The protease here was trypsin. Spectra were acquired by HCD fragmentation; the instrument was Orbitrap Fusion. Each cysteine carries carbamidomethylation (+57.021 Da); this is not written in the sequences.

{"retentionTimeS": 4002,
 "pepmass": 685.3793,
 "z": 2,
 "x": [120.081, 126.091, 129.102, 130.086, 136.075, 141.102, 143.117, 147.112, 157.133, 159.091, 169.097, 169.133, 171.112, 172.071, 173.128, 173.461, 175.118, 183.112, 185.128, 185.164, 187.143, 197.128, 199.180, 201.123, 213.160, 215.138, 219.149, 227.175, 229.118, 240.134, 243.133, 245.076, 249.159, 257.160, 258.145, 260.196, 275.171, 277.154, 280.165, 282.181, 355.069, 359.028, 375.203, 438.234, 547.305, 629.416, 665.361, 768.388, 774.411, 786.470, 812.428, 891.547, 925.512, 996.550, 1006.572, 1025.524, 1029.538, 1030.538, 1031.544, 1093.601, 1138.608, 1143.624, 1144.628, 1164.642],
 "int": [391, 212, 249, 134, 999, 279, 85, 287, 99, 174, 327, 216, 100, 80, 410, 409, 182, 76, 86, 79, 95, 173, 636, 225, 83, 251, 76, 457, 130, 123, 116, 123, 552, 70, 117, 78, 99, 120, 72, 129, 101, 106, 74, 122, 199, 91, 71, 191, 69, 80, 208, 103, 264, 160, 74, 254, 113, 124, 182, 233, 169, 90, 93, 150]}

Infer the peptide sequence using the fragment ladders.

Precursor m/z 685.3793 at 2+ works out to 1368.744 Da neutral mass.

y ladder from the C-terminus, baseline water + proton = 19.018:
y1 147.112: +128.094 = K
y2 275.171: +128.059 = Q
y3 438.234: +163.063 = Y
y5 665.361: +227.127 = a gap that could be A + R, or L/I + N, or Q + V
y6 812.428: +147.067 = F
y7 925.512: +113.084 = L/I
y8 996.550: +71.038 = A
y9 1093.601: +97.051 = P
Last y -> MH+ (whole peptide): 276.15 = a gap that could be L/I + Y

Partial sequence: [gap 276.15]PALF[gap 227.127]YQK. Read L as L or I.

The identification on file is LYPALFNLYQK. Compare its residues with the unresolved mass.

The gap of 276.15 is LY, calculated 276.147.
The gap of 227.127 is NL, calculated 227.127.
Whole peptide: calculated 1368.744 Da, measured 1368.744.

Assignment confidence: secure, 99%
Fragment annotation:
147.112: y1
275.171: y2
438.234: y3
665.361: y5
812.428: y6
925.512: y7
996.550: y8
1093.601: y9
547.305: y9^2
277.154: b2
129.102: y1-H2O
130.086: y1-NH3
257.160: y2-H2O
258.145: y2-NH3
249.159: a2
282.181: int(PAL)
375.203: int(LFN)
120.081: immonium F
136.075: immonium Y